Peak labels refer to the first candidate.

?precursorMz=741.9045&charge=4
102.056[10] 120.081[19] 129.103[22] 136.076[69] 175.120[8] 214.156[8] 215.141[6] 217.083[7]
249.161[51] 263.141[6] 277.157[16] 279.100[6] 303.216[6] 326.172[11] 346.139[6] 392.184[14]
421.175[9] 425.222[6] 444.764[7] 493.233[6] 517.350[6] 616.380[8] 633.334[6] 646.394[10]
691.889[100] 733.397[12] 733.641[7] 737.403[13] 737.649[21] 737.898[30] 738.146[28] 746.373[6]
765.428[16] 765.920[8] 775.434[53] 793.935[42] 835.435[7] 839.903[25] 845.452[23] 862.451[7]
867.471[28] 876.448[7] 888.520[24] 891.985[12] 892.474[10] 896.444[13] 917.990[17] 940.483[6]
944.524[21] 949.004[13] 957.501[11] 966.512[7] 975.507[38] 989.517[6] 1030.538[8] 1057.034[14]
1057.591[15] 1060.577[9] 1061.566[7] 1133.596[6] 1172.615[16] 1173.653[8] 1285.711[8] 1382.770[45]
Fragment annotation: 517.35 (y4) | 646.39 (y5) | 775.43 (y6) | 888.52 (y7) | 444.76 (y7++) | 835.44 (y13++) | 891.99 (y14++) | 957.50 (b16++) | 129.10 (y1-H2O) | 949.00 (b16-NH3++) | 1030.54 (b17-NH3++) | 214.16 (a2) | 737.40 (precursor-H2O++++) | 737.65 (precursor-NH3++++) | 102.06 (Imm-E) | 120.08 (Imm-F) | 136.08 (Imm-Y) | 737.90 (precursor-NH3++++ iso1) | 738.15 (precursor-NH3++++ iso2)
Potential peptides:
1. QIEKINVEEVLKDFNNYIEEIRTK [fairly high, 90%]
Formula: C132H214N34O43
Calculated mass: 2963.5604 Da
Source protein: Glutamyl-tRNA reductase (hemA, Q6M130)
Protein positions: 304-327
Organism: Methanococcus maripaludis
Measured neutral mass: 2963.589 Da
Residues whose order the peaks leave open: Q1-V10, K12-N16, I21-K24
Probably co-isolated: LYDTFGFPLDIVNDIAEKR/3 at m/z 742.72, with 175.12 (y1) | 277.16 (b2) | 303.22 (y2) | 392.18 (b3) | 493.23 (b4) | 616.38 (y5) | 845.45 (y7) | 944.52 (y8) | 1285.71 (y11) | 1382.77 (y12)

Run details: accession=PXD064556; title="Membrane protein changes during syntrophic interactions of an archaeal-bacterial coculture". Organisms in this study: Nitratidesulfovibrio vulgaris str. Hildenborough and Methanococcus maripaludis S2. Conditions of this sample: material: whole cells; medium: CCMA medium, anaerobic, 37 °C; time: stationary phase. The digest was prepared with trypsin. Run on Orbitrap Exploris 480, fragmented with HCD.